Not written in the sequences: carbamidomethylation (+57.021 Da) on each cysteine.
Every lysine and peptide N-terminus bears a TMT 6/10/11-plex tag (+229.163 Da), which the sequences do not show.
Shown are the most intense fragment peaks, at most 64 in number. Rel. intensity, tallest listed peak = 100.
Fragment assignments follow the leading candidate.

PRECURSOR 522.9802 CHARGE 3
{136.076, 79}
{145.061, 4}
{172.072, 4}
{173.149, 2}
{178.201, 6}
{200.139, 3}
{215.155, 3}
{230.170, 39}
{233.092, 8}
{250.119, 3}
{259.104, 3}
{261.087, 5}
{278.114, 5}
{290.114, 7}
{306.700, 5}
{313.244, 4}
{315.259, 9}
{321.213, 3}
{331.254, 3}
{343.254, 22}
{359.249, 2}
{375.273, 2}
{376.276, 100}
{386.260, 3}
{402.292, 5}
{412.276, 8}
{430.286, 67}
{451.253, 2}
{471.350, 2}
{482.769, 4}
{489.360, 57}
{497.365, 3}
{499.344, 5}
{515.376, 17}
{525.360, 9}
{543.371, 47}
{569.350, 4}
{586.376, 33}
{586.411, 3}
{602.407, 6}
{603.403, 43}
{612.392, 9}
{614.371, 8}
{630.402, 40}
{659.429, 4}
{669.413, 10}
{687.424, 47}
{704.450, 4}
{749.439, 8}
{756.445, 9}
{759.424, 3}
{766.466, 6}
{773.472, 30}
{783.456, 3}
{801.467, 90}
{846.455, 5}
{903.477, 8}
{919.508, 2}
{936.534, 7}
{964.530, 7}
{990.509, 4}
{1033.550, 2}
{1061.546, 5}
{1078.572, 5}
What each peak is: 376.276: y1 | 801.467: b6 | 136.076: immonium Y | 430.286: b2 | 489.360: y2 | 543.371: b3 | 687.424: b5 | 603.403: y3 | 630.402: b4 | 230.170: tag ion | 586.376: y3-NH3 | 773.472: a6 | 343.254: b1 | 515.376: a3 | 669.413: b5-H2O | 315.259: a1 | 525.360: b3-H2O | 612.392: b4-H2O | 412.276: b2-H2O | 749.439: y4-NH3 | 964.530: b7 | 936.534: a7 | 766.466: y4 | 602.407: a4 | 1078.572: b8 | 402.292: a2 | 278.114: NY internal | 1061.546: b8-NH3 | 659.429: a5 | 172.072: GN internal | 145.061: SG internal | 250.119: NY-CO internal | 783.456: b6-H2O | 259.104: SGN internal | 359.249: y1-NH3 | 471.350: y2-H2O
Assignment: LSISGNYNLK [confident]
Formula: C65[13C]8H121N15[15N]2O20; Calculated monoisotopic mass: 1565.9183 Da; Precursor error: +0.3 ppm; Matched intensity: 88%; Bonds covered: 9 of 9; Source protein: Alpha-1-antitrypsin 1-4 (Serpina1d, Q00897); Protein positions: 309-318; Species: Mus musculus

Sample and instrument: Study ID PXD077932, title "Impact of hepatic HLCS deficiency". Sample organism: Mus musculus. Recorded for this sample: run type: fraction series; material: liver; genotype: Hlcs floxed; time: 24 h fasted; tmt mix: eGFP-injected control and iCre-injected Hlcs liver knockout; fraction: 12. Digestion: trypsin. MS/MS on Orbitrap Fusion Lumos, fragmentation by HCD.